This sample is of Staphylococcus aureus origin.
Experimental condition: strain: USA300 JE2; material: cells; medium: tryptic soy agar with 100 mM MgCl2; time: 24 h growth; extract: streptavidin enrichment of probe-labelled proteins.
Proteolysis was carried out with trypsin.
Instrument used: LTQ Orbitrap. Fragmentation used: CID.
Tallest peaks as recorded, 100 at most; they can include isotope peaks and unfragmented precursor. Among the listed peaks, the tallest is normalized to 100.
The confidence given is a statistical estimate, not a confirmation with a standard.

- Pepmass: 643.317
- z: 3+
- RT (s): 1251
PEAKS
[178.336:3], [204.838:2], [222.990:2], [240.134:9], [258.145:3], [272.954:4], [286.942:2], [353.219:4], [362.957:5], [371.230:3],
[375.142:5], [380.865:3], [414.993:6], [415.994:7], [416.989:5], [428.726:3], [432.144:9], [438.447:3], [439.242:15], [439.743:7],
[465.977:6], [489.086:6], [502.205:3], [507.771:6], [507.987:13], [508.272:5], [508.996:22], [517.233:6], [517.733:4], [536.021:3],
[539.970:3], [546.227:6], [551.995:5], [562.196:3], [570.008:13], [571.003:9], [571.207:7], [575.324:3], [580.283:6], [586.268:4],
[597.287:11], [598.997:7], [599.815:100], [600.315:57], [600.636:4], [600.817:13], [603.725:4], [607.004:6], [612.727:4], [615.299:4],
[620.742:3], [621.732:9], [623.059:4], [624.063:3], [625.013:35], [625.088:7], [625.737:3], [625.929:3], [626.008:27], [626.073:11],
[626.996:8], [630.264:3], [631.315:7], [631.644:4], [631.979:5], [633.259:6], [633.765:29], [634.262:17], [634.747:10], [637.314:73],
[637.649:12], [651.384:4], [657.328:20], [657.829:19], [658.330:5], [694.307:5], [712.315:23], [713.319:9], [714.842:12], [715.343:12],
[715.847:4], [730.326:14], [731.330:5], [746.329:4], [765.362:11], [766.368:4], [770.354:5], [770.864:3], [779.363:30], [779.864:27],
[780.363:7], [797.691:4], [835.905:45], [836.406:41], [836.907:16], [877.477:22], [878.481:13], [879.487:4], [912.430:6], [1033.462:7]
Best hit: EKIEDDPSHPEYIVTR
P(correct): 0.99
Elemental formula: C84H130N22O30; Intensity explained: 61%; Cleavages seen: 8 of 15; Precursor neutral mass: 1926.929 Da; Stretches of unproven order: E1-K2, P7-S8, P10-E11, Y12-R16
Ion assignments: 240.134 is b_2-H2O; 258.145 is b_2; 353.219 is b_3-H2O; 371.230 is b_3; 439.242 is y_7++; 439.743 is y_7++ iso1; 507.771 is y_8++; 508.272 is y_8++ iso1; 517.233 is b_9-H2O++; 517.733 is b_9-H2O++ iso1; 597.287 is b_5-H2O; 599.815 is y_10++; 600.315 is y_10++ iso1; 600.817 is y_10++ iso2; 615.299 is b_5; 637.314 is prec-H2O+++; 637.649 is prec-H2O+++ iso1; 651.384 is y_5; 657.328 is y_11++; 657.829 is y_11++ iso1; 658.330 is y_11++ iso2; 712.315 is b_6-H2O; 713.319 is b_6-H2O iso1; 714.842 is y_12++; 715.343 is y_12++ iso1; 715.847 is y_12++ iso2; 730.326 is b_6; 731.330 is b_6 iso1; 770.354 is y_13-H2O++; 779.363 is y_13++; 779.864 is y_13++ iso1; 780.363 is y_13++ iso2; 835.905 is y_14++; 836.406 is y_14++ iso1; 836.907 is y_14++ iso2; 877.477 is y_7; 878.481 is y_7 iso1; 879.487 is y_7 iso2; 1033.462 is b_9-H2O